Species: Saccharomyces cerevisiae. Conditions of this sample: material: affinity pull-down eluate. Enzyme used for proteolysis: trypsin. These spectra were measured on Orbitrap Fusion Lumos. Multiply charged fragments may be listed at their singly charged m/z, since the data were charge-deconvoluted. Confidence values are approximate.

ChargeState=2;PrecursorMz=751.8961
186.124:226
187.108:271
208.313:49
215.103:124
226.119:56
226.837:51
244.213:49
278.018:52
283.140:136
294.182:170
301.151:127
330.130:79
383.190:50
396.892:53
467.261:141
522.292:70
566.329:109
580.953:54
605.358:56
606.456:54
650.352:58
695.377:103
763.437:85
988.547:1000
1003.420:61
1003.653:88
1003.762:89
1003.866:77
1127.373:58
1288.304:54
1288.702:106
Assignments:
- 186.124: internal GK
- 187.108: a2
- 215.103: b2
- 226.119: internal PQ
- 294.182: y2
- 301.151: internal DGK
- 330.130: b3
- 467.261: internal PQIQ
- 522.292: y4
- 566.329: internal PQIQV
- 650.352: y5
- 695.377: internal PQIQVE
- 763.437: y6
- 988.547: y8
- 1288.702: y11
Best match: DVDGKPQIQVEFK (99%)
Calculated mass: 1501.7777 Da
Mass error: -0.0 ppm
Backbone bonds with an ion: 7 of 12
Precursor neutral mass: 1501.778 Da
Termini: one end was not made by the enzyme
Order not shown by the fragments: D1-V2, G4-K5, P6-Q7, V10-E11, F12-K13